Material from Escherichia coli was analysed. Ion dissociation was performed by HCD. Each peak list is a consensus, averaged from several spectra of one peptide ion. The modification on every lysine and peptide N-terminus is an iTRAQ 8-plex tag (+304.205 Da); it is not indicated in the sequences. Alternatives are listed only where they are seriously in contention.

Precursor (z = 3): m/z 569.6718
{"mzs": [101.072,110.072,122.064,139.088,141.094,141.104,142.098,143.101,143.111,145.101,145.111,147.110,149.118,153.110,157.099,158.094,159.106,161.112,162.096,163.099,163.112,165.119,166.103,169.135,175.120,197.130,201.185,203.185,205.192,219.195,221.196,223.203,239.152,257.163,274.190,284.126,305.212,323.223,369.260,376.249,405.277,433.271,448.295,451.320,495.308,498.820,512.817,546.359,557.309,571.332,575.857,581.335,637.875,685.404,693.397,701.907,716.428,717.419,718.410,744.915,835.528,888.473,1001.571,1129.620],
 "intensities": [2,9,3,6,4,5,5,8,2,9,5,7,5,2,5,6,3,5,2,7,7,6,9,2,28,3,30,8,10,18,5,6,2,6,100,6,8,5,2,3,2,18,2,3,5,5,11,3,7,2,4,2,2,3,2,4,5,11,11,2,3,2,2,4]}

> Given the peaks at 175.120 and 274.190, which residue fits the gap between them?
Difference 99.070, in line with valine (V) (residue mass 99.068).

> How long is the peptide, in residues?
Residue count: 10.

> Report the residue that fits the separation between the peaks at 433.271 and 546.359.
The gap equals 113.088 and corresponds to leucine or isoleucine (L/I), which has a residue mass of 113.084.

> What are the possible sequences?
QLGDKPADVR [99%]

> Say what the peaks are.
m/z 175.120: y1+
m/z 274.190: y2+
m/z 557.309: y5+
m/z 495.308: y6++
m/z 581.335: y8++
m/z 637.875: y9++
m/z 433.271: b1+
m/z 546.359: b2+
m/z 718.410: b4+
m/z 575.857: b5++
m/z 717.419: b8++
m/z 158.094: y1-NH3+
m/z 257.163: y2-NH3+
m/z 405.277: a1+
m/z 284.126: internal-PAD
m/z 716.428: internal-DKPA
m/z 101.072: Q immonium
m/z 305.212: tag ion

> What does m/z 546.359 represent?
m/z 546.359 is assigned as b2+, that is, the first 2 residues (QL), charge 1+.

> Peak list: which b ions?
b1, b2, b4, b5 and b8.

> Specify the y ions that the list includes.
y1, y2, y5, y6, y8 and y9.

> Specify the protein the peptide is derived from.
Phosphoribosylformylglycinamidine synthase (purL, P15254), residues 849 to 858.